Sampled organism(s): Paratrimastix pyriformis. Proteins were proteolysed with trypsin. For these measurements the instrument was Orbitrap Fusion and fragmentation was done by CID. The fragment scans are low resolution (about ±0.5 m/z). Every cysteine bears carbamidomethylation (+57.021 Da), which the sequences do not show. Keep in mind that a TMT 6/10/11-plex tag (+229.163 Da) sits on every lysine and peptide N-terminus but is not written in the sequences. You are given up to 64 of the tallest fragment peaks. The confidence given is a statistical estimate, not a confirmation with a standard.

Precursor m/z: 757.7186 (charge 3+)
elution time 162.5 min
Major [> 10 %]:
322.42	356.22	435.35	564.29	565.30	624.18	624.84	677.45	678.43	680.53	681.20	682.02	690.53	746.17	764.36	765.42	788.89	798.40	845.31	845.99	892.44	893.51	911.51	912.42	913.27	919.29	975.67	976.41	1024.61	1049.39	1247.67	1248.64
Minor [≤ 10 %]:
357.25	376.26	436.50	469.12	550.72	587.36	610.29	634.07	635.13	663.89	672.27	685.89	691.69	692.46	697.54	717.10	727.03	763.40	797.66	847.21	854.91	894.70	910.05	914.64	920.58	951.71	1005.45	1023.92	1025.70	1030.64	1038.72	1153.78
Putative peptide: EAGFEEPEEIFSIELFR 99%
Mods: only the fixed ones; Chemical formula: C102[13C]4H156N21[15N]O33; Calculated mass: 2270.1310 Da; Explained intensity: 67%; Cleavages seen: 11 of 16; Stretches of unproven order: E1-E5, P7-E8
Matched peaks:
- 322.42: y2+
- 435.35: y3+
- 436.50: y3+ isotope
- 564.29: y4+
- 565.30: y4+ isotope
- 624.18: b9++
- 677.45: y5+
- 678.43: y5+ isotope
- 681.20: b10++
- 690.53: y11++
- 763.40: b5+
- 764.36: y6+
- 788.89: b12-H2O++
- 892.44: b6+
- 893.51: b6+ isotope
- 910.05: b14-H2O++
- 911.51: y7+
- 912.42: y7+ isotope
- 919.29: b14++
- 975.67: b15++
- 1024.61: y8+
- 1025.70: y8+ isotope
- 1049.39: b16++
- 1153.78: y9+
- 1247.67: b9+
- 1248.64: b9+ isotope